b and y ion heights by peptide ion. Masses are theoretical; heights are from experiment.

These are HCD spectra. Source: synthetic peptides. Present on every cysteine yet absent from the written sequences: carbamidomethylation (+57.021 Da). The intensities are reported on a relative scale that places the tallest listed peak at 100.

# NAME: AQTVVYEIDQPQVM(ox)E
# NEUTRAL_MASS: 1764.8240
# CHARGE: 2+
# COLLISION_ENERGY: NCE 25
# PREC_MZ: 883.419
Peak m/z,Rel. Int.,annotation
148.060,1.4,y1
200.103,7.8,b2
295.096,36.2,y2
301.151,8.5,b3
394.164,16.7,y3
400.219,13.4,b4
499.287,11.4,b5
522.223,2.1,y4
619.276,100.0,y5
662.351,6.8,b6
747.334,5.6,y6
791.393,11.6,b7
862.361,5.6,y7
904.477,7.1,b8
975.445,9.5,y8
1019.504,5.1,b9
1104.488,4.8,y9
1147.563,9.4,b10
1267.551,6.9,y10
1366.620,3.3,y11
1372.674,1.7,b12
1471.743,2.3,b13

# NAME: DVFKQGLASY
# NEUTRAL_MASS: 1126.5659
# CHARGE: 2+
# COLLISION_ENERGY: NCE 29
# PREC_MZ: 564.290
Peak m/z,Rel. Int.,annotation
182.081,92.5,y1
215.103,42.0,b2
269.113,100.0,y2
338.177,0.9,b6++
340.150,8.9,y3
362.171,5.9,b3
394.719,3.3,b7++
430.237,3.2,b8++
453.234,0.6,y4
457.243,12.6,y8++
473.753,3.0,b9++
490.266,2.4,b4
510.256,1.2,y5
618.325,5.2,b5
638.314,7.1,y6
675.346,9.6,b6
766.409,22.5,y7
788.430,16.1,b7
859.467,24.4,b8
913.478,56.9,y8
946.499,11.3,b9

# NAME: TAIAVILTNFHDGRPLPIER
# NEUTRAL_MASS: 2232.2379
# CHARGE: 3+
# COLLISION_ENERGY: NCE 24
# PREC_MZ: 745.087
Peak m/z,Rel. Int.,annotation
173.092,12.3,b2
175.119,7.9,y1
286.176,24.3,b3
357.213,29.5,b4
456.282,23.1,b5
469.283,5.8,y8++
569.366,11.6,b6
595.325,9.2,y10++
725.881,7.7,y12++
776.405,52.4,y13++
832.947,61.6,y14++
889.489,100.0,y15++
939.023,47.4,y16++
974.542,59.3,y17++
1031.084,13.9,y18++

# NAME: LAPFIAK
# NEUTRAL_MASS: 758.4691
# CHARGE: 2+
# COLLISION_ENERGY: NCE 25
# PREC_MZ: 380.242
Peak m/z,Rel. Int.,annotation
147.113,2.1,y1
185.128,27.0,b2
218.150,4.0,y2
282.181,0.2,b3
288.181,100.0,y5++
323.700,1.9,y6++
331.234,7.7,y3
429.250,7.4,b4
478.302,8.1,y4
542.334,0.1,b5
575.355,82.5,y5
646.392,10.1,y6

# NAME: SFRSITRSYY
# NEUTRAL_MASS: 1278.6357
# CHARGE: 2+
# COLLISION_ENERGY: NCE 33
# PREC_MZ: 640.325
Peak m/z,Rel. Int.,annotation
182.081,39.8,y1
235.108,19.8,b2
345.145,18.2,y2
391.209,26.6,b3
424.741,48.1,b7++
468.257,22.7,b8++
478.241,5.3,b4
523.275,15.9,y8++
549.788,32.7,b9++
588.278,12.4,y4
591.325,14.1,b5
596.809,7.8,y9++
689.325,30.2,y5
692.373,11.7,b6
802.409,27.1,y6
889.441,100.0,y7

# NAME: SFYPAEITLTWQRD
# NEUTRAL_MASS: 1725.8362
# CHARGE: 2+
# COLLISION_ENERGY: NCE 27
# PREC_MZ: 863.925
Peak m/z,Rel. Int.,annotation
235.108,40.5,b2
290.146,7.9,y2
398.171,16.2,b3
418.204,10.4,y3
495.224,2.0,b4
566.261,2.3,b5
604.284,18.5,y4
665.344,100.0,y11++
695.304,6.3,b6
705.331,31.7,y5
746.875,57.8,y12++
808.388,5.9,b7
818.416,20.4,y6
909.435,1.7,b8
919.463,51.3,y7
1022.519,1.3,b9
1032.547,28.2,y8
1123.567,1.4,b10
1161.590,19.4,y9
1232.627,15.3,y10
1329.680,85.9,y11
1492.743,4.5,y12

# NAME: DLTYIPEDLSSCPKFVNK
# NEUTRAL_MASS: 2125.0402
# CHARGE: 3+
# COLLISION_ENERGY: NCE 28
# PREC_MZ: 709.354
Peak m/z,Rel. Int.,annotation
147.113,4.2,y1
229.118,14.8,b2
261.156,8.2,y2
330.166,14.8,b3
360.224,2.4,y3
493.229,6.4,b4
507.293,2.6,y4
533.771,1.1,y9++
590.313,1.0,y10++
606.313,2.9,b5
647.827,4.4,y11++
712.348,3.3,y12++
732.440,6.5,y6
760.874,100.0,y13++
817.416,18.8,y14++
892.471,2.1,y7
898.948,3.8,y15++
949.472,4.8,y16++
979.503,4.8,y8
1066.535,7.8,y9
1179.619,2.4,y10
1294.646,3.2,y11
1423.689,1.2,y12
1520.741,4.5,y13

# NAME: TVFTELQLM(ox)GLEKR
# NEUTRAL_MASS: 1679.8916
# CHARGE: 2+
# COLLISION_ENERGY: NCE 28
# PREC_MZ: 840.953
Peak m/z,Rel. Int.,annotation
175.119,13.0,y1
201.123,32.0,b2
303.214,22.4,y2
348.192,14.8,b3
432.257,11.2,y3
449.239,8.4,b4
495.774,1.0,y8++
545.341,2.8,y4
552.316,6.0,y9++
578.282,10.9,b5
602.362,25.9,y5
616.837,7.9,y10++
667.361,27.5,y11++
691.366,7.8,b6
740.895,100.0,y12++
749.397,26.0,y6
790.429,5.4,y13++
819.425,11.4,b7
862.482,32.5,y7
932.509,4.3,b8
990.540,39.3,y8
1079.544,2.3,b9
1103.624,32.7,y9
1136.566,1.6,b10
1232.667,18.7,y10
1249.650,2.1,b11
1333.714,19.8,y11
1378.692,1.9,b12
1480.783,15.8,y12